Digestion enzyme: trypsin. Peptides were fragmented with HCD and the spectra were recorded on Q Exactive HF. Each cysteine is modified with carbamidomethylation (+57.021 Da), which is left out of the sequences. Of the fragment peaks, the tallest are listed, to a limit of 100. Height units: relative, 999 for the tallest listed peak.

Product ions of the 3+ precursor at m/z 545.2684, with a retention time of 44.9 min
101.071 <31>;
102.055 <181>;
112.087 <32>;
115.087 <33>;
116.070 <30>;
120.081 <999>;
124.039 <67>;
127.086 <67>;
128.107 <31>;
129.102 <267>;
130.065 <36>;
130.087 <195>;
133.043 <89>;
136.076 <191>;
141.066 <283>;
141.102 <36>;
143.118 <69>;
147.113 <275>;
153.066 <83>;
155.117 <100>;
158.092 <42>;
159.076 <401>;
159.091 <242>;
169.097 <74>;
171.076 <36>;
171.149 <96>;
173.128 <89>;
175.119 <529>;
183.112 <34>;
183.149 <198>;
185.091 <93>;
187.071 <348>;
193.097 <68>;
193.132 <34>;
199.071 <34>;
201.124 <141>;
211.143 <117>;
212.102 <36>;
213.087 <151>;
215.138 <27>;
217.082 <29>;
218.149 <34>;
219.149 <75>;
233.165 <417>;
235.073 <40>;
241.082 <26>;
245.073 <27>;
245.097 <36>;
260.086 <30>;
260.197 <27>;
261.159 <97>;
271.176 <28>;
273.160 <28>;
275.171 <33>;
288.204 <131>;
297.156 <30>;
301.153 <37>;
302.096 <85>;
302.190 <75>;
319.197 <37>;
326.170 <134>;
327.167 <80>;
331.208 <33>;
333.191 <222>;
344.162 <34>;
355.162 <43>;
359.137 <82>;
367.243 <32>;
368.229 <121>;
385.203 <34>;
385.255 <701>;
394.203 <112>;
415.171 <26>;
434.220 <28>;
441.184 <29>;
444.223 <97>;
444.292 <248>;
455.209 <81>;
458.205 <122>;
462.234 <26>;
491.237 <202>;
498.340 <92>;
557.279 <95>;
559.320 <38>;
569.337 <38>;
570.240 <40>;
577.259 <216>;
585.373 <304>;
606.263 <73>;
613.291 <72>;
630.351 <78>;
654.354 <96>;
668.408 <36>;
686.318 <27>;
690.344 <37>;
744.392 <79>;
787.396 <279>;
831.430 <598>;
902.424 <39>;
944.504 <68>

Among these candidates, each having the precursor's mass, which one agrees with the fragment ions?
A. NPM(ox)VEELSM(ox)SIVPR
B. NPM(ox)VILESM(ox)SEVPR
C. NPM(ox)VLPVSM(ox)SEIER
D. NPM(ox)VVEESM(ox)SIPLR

Option D. Matched b and y ions per candidate: 4 for A, 4 for B, 4 for C and 11 for D.

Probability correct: 99%
Ion assignments:
imm E	102.055
imm R-NH3	112.087
y(1)-NH3	158.092
y(1)	175.119
y(3)++	193.132
b(2)	212.102
y(2)-NH3	271.176
y(2)	288.204
b(3)	359.137
y(3)-H2O	367.243
y(3)-NH3	368.229
y(3)	385.255
b(4)-NH3	441.184
b(4)	458.205
y(4)	498.340
b(5)	557.279
y(5)	585.373
y(6)-CH4SO	668.408
b(6)	686.318